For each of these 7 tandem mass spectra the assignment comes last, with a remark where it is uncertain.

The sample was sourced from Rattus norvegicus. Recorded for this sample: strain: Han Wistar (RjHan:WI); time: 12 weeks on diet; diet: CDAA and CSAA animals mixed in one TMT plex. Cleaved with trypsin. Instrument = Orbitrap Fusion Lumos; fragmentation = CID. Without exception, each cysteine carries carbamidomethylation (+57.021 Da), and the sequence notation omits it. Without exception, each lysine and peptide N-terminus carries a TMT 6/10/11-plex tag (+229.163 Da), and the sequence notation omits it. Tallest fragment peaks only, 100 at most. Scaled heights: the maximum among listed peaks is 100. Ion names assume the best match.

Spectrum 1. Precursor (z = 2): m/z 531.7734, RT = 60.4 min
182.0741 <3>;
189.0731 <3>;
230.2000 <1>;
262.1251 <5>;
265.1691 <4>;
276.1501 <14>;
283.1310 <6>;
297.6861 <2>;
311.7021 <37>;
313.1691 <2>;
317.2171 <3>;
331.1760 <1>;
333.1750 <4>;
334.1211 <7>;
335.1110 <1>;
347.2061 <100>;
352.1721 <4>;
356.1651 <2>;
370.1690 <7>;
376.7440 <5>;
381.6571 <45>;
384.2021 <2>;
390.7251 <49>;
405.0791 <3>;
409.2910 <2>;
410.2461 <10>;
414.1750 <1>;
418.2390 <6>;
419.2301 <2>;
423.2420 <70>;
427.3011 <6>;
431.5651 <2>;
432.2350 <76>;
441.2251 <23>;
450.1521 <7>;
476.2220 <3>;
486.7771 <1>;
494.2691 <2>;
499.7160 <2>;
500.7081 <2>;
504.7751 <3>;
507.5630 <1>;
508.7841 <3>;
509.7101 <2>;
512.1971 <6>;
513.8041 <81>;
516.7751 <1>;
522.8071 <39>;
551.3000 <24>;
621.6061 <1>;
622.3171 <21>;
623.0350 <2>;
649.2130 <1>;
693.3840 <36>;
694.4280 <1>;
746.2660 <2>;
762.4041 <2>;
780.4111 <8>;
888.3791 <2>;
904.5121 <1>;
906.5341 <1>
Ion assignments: 182.0741 [y1]; 283.1310 [y2]; 370.1690 [y3]; 551.3000 [b3]; 693.3840 [b5]; 347.2061 [b5^2]; 780.4111 [b6]; 390.7251 [b6^2]; 441.2251 [b7^2]; 762.4041 [b6-H2O]; 432.2350 [b7-H2O^2]
Peptide: SPHAASTY [0.90]
Monoisotopic mass: 1061.5345 Da; Intensity explained: 44%; Taxon: Rattus norvegicus

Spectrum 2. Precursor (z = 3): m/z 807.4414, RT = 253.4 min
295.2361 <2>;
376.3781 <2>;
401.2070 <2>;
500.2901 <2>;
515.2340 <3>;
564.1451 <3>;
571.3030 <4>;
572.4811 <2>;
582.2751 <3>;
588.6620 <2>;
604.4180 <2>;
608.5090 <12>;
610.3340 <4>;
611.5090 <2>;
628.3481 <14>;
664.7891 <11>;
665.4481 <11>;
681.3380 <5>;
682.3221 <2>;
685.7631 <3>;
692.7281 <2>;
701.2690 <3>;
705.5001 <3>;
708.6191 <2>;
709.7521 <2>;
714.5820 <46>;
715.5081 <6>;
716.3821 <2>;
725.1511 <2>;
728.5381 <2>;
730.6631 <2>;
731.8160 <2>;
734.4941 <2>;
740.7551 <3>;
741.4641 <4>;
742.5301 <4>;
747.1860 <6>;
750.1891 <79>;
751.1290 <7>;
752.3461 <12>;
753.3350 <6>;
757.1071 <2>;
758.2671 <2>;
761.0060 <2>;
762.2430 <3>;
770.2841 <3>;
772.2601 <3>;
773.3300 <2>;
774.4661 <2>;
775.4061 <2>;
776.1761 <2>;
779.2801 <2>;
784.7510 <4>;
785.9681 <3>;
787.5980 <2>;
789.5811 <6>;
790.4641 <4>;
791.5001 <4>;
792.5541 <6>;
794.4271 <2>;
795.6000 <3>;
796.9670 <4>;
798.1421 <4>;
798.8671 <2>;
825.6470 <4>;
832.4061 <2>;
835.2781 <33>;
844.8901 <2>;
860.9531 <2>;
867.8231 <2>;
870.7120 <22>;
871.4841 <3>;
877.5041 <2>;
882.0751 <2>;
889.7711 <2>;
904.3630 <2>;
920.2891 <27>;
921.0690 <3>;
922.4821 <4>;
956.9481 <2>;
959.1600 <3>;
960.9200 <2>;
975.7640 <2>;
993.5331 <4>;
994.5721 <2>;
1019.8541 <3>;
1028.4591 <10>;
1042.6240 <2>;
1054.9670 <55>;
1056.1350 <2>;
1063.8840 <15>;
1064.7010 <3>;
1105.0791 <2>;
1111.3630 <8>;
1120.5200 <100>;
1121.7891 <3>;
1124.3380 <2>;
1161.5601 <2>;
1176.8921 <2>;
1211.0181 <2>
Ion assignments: 582.2751 [y5]; 681.3380 [y6]; 922.4821 [y9]; 993.5331 [y10]
Peptide: LQLQTDSEALVALGAVDTALY [0.60]; alternatively something unlisted [0.40]

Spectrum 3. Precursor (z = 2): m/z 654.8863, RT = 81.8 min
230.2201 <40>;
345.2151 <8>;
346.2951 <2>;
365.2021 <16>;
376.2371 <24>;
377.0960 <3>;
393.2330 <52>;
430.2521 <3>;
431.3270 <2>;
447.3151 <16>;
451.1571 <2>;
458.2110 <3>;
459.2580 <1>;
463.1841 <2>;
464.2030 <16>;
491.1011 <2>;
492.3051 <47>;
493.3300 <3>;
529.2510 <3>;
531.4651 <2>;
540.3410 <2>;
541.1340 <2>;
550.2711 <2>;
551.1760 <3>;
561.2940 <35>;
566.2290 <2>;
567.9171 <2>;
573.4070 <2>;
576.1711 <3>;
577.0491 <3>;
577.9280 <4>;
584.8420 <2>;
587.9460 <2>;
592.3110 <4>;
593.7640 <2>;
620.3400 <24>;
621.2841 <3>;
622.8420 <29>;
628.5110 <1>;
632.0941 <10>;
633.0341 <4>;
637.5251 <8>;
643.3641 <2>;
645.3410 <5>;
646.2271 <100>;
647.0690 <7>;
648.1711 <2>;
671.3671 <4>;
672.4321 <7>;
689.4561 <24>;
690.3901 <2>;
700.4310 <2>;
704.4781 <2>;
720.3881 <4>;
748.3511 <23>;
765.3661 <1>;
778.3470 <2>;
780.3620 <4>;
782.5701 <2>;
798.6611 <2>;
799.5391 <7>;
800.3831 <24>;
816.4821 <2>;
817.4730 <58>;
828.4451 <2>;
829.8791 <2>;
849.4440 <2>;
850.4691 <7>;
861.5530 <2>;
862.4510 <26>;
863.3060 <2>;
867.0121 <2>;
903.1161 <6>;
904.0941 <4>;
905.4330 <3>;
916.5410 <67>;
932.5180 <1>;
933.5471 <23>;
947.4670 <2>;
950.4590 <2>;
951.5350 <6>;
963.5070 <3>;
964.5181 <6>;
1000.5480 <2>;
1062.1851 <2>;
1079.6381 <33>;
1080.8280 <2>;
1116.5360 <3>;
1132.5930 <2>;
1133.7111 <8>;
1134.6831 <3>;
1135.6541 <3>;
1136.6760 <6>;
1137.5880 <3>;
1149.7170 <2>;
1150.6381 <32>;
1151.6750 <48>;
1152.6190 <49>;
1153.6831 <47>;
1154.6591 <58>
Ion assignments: 447.3151 [y2]; 345.2151 [y4^2]; 817.4730 [y5]; 916.5410 [y6]; 393.2330 [b1]; 492.3051 [b2]; 620.3400 [b3]; 862.4510 [b5]
Peptide: YVQQNAK [0.95]
Monoisotopic mass: 1307.7603 Da; Intensity explained: 26%; Taxon: Rattus norvegicus

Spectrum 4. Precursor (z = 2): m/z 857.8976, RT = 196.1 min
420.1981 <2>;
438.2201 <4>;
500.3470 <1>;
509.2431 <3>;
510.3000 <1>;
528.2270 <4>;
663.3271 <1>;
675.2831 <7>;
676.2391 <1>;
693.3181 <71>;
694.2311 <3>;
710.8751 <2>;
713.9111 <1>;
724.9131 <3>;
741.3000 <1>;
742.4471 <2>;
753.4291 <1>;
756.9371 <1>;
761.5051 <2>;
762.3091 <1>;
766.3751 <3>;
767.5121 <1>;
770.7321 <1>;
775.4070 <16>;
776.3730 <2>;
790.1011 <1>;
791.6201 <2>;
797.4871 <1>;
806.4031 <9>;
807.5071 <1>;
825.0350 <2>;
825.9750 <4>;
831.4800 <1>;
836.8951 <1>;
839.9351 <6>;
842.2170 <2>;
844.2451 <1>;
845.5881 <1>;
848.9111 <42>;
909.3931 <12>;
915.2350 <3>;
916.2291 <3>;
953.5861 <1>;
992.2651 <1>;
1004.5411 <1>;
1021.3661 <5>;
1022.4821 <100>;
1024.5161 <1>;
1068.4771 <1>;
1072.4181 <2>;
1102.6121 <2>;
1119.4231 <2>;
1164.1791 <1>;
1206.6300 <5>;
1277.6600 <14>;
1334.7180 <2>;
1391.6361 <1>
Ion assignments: 509.2431 [y6]; 693.3181 [y8]; 806.4031 [y9]; 1068.4771 [y11]; 762.3091 [b4]; 909.3931 [b5]; 1022.4821 [b6]; 1391.6361 [b11]; 848.9111 [parent-H2O^2]
Peptide: QECDFLPSAGGGTF [0.50]; alternatively something unlisted [0.50]

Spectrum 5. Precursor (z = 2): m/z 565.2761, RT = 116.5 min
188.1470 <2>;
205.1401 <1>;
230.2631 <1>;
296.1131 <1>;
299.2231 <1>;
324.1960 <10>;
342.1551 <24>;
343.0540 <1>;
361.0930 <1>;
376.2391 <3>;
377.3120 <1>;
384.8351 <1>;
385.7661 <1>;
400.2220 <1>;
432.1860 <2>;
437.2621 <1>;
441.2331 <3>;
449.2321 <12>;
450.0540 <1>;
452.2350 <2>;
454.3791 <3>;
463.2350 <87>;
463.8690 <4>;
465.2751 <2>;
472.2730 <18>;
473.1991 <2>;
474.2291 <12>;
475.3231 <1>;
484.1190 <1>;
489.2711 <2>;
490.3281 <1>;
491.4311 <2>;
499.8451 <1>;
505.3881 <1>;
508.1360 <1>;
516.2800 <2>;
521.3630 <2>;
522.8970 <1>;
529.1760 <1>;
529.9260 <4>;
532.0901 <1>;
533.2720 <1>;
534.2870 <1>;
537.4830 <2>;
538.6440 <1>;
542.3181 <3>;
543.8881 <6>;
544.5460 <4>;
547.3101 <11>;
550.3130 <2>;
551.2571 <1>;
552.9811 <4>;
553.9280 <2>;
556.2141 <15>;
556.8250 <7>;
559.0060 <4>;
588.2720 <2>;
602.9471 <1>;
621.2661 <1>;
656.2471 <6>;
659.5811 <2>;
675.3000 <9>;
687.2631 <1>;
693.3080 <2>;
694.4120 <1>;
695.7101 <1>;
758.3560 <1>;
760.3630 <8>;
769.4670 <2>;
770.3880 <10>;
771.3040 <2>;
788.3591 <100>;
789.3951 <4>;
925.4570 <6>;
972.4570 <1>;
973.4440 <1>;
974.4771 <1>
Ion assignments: 342.1551 [y2]; 771.3040 [y6]; 474.2291 [b2]; 588.2720 [b3]; 675.3000 [b4]; 788.3591 [b5]; 925.4570 [b6]; 463.2350 [b6^2]; 770.3880 [b5-H2O]
Peptide: EDNSIHW [0.98]
Monoisotopic mass: 1128.5403 Da; Intensity explained: 56%

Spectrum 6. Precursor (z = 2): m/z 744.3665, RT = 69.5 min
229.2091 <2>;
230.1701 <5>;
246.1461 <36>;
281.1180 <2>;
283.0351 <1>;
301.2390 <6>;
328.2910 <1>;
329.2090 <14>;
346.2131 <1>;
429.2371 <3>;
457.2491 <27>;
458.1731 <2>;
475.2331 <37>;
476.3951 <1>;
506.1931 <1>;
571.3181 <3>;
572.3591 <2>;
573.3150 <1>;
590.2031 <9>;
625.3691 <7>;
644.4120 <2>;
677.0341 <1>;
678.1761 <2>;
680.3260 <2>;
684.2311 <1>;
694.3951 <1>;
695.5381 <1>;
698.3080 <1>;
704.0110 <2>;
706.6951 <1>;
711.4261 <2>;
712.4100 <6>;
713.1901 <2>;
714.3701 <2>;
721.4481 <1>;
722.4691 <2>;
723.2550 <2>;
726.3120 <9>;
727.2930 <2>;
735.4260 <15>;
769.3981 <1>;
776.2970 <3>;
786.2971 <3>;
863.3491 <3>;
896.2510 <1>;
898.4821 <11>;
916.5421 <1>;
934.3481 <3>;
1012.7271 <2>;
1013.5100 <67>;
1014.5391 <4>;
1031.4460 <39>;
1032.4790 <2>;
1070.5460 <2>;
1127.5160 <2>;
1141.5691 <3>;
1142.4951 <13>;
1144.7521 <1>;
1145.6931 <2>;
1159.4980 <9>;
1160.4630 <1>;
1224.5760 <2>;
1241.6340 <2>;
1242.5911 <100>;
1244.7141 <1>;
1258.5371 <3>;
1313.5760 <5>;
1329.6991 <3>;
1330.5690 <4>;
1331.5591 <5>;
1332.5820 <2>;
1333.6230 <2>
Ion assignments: 475.2331 [y5]; 776.2970 [y8]; 863.3491 [y9]; 1031.4460 [y11]; 1159.4980 [y12]; 625.3691 [b4]; 712.4100 [b5]; 898.4821 [b7]; 1013.5100 [b8]; 1070.5460 [b9]; 1127.5160 [b10]; 1242.5911 [b11]; 1313.5760 [b12]; 1142.4951 [y12-NH3]; 694.3951 [b5-H2O]; 1224.5760 [b11-H2O]; 301.2390 [a1]; 230.1701 [tag ion]
Peptide: VQPASGEN[Deamidated]GGDAR [0.99]
Monoisotopic mass: 1486.7215 Da; Intensity explained: 61%; Taxon: Rattus norvegicus

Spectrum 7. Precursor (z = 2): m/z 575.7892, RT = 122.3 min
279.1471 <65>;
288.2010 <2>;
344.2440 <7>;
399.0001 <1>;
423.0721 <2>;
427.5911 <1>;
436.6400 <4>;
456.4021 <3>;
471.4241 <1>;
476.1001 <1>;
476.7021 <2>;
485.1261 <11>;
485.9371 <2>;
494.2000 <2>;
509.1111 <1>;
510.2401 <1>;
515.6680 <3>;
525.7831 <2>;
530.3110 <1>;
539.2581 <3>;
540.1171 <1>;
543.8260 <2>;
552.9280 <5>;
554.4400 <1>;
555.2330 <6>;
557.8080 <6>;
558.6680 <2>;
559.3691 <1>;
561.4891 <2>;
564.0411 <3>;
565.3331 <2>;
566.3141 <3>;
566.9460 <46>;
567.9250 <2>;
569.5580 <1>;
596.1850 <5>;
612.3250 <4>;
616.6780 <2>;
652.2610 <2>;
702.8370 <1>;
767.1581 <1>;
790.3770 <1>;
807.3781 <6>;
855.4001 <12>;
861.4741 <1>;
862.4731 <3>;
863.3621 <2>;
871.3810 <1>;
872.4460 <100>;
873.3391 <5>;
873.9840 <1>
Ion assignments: 539.2581 [y4]; 807.3781 [y7]; 612.3250 [b4]; 872.4460 [b6]; 855.4001 [b6-NH3]
Peptide: NPNGPYPY [0.50]; alternatively something unlisted [0.50]